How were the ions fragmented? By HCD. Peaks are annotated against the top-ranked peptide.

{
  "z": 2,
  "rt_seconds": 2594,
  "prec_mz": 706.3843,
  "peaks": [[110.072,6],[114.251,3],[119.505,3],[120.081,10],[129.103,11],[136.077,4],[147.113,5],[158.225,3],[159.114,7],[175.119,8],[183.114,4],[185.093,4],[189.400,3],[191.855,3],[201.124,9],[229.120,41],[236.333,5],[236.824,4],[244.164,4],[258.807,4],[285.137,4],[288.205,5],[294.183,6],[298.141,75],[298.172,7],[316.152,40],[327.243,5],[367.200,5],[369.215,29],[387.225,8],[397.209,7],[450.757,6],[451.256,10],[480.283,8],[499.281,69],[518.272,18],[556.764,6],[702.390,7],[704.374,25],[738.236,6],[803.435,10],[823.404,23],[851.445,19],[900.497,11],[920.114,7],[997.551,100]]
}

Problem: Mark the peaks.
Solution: 110.07 -> Imm-H, 120.08 -> Imm-F, 129.10 -> y1-H2O, 147.11 -> y1, 201.12 -> a2, 229.12 -> b2, 285.14 -> int(HF), 294.18 -> y2, 298.14 -> b3-H2O, 316.15 -> b3, 367.20 -> int(PPTA), 397.21 -> b4-H2O, 450.76 -> y8^2+, 480.28 -> int(PPTAI), 499.28 -> y9^2+, 518.27 -> y4, 702.39 -> y6, 803.44 -> y7, 900.50 -> y8, 997.55 -> y9

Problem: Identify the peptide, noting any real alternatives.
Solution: LDSVPPTAISHFK
Assignment confidence: 0.99

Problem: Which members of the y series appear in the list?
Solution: y1, y2, y4, y6, y7, y8 and y9.

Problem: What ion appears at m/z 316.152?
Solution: That's b3 at m/z 316.152, in other words the first 3 residues (LDS), charge 1+.

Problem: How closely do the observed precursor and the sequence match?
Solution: Expected m/z 706.3826; deviation +2.4 ppm.

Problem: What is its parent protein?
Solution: Nucleolar RNA helicase 2 (DDX21, Q9NR30), residues 583 to 595.